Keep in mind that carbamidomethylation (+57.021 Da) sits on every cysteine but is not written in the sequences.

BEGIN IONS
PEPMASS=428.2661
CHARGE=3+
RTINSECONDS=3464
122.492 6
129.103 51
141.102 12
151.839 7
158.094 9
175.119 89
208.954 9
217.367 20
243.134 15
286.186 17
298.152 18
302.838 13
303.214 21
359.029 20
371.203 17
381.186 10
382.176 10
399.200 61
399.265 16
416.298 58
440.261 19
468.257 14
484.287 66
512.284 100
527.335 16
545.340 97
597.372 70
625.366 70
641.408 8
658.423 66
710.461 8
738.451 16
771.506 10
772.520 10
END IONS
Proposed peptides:
- (+26)-RDTLLLELKR [0.85]
Mass error: -0.3 ppm; Backbone bonds with an ion: 8 of 9; Observed mass: 1281.776 Da
Fragment annotation: 512.284 = b4, 545.340 = y4, 175.119 = y1, 625.366 = b5, 597.372 = a5, 658.423 = y5, 484.287 = a4, 399.200 = b3, 416.298 = y3, 303.214 = y2, 298.152 = b2, 286.186 = y2-NH3, 371.203 = a3, 738.451 = b6, 527.335 = y4-H2O, 243.134 = internal-LE, 382.176 = b3-NH3, 771.506 = y6, 381.186 = b3-H2O, 158.094 = y1-NH3, 710.461 = a6

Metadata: Enzyme: trypsin. What were the spectra measured on? Q Exactive HF.